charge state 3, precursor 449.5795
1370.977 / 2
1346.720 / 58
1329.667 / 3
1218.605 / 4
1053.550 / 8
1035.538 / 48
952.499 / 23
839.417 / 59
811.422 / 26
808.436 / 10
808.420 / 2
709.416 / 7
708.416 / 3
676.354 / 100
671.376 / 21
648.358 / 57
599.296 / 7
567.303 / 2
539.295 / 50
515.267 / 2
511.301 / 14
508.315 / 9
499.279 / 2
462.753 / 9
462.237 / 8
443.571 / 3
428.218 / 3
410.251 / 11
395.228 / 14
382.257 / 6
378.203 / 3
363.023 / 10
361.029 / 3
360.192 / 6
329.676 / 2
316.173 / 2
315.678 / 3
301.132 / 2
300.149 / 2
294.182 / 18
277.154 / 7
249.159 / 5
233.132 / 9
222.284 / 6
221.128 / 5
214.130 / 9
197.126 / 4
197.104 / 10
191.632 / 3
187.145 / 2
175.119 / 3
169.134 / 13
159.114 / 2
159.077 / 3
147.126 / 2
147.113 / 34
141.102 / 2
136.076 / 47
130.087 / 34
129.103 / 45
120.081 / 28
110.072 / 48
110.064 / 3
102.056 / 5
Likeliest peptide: GRPVEHYLTFK (almost certain)
PTMs: none
Mass error: +1.8 ppm
Backbone bonds with an ion: 8 of 10
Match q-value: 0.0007
Protein: sphingolipid C(9)-methyltransferase (SMACR_02133, A0A8S8ZW78)
Residues: 120-130
Precursor neutral mass: 1345.717 Da
Peptide ends: one end was not made by the enzyme
Ions assigned: y1 147.113, y2 294.182, y3 395.228, y4 508.315, y5 671.376, y6 808.436, y9²⁺ 567.303, b2 214.130, b4 410.251, b5 539.295, b6 676.354, b7 839.417, b8 952.499, b9 1053.550, y1-H2O 129.103, y1-NH3 130.087, y2-NH3 277.154, y3-NH3 378.203, b2-NH3 197.104, b6-H2O²⁺ 329.676, b9-H2O 1035.538, a4 382.257, a5 511.301, a6 648.358, a7 811.422, parent-H2O³⁺ 443.571, parent 1346.720, internal HY 301.132, imm E 102.056, imm H 110.072, imm F 120.081, imm Y 136.076

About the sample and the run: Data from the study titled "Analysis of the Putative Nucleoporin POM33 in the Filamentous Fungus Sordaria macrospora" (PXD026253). The biological source of the sample is Sordaria macrospora. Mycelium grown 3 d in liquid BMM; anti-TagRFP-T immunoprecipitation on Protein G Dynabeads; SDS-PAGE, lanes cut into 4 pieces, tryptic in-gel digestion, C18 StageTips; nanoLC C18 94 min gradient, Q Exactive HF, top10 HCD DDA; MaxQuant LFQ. The sample: material: mycelium; medium: biomalt maize medium (BMM), liquid; time: 3 days growth; extract: anti-TagRFP-T pulldown, in-gel tryptic digest. Proteolytic enzyme: trypsin. Analysis was carried out on Q Exactive HF. Charge deconvolution was applied to those fragments whose charge was readable.